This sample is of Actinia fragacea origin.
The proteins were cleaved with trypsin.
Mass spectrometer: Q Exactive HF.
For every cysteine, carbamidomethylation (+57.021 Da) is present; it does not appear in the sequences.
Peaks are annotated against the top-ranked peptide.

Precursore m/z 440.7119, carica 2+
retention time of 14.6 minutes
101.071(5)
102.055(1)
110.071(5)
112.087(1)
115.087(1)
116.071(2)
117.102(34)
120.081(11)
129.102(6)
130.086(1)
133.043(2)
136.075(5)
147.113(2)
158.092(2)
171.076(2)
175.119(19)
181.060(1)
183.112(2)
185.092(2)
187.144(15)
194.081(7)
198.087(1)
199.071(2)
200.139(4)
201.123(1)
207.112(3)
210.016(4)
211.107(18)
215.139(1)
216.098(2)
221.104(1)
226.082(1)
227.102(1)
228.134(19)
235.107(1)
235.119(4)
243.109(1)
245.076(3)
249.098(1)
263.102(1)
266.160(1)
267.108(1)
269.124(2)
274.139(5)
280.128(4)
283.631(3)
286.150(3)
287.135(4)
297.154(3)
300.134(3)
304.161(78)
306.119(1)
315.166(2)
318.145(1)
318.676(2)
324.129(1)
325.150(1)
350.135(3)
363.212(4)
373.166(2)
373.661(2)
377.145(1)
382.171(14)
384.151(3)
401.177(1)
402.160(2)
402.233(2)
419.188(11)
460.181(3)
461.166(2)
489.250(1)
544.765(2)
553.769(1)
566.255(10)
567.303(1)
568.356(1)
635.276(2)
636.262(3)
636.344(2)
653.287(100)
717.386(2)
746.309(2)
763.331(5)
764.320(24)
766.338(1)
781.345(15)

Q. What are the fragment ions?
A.
y1: 175.12
y2: 304.16
y3: 419.19
y4: 566.26
y4^2+: 283.63
y5: 653.29
y6: 781.35
b2: 228.13
b3: 315.17
y1-17: 158.09
y2-18: 286.15
y2-17: 287.14
y3-18: 401.18
y3-17: 402.16
y5-18: 635.28
y5-17: 636.26
y5-18^2+: 318.15
y6-18: 763.33
y6-17: 764.32
y6-18^2+: 382.17
b2-17: 211.11
b3-18: 297.15
a2: 200.14
internal QS-18: 198.09
internal SF-28: 207.11
internal QS: 216.10
internal SF: 235.11
internal DE: 245.08
internal FD: 263.10
internal SFD: 350.14
immonium Q: 101.07
immonium E: 102.06
immonium R-17: 112.09
immonium F: 120.08

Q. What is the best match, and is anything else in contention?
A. VQSFDER
Confidence: confident

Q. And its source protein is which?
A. Major antigen-like (LOC116302485, A0A6P8ILG1, Actinia tenebrosa), residues 866 to 872.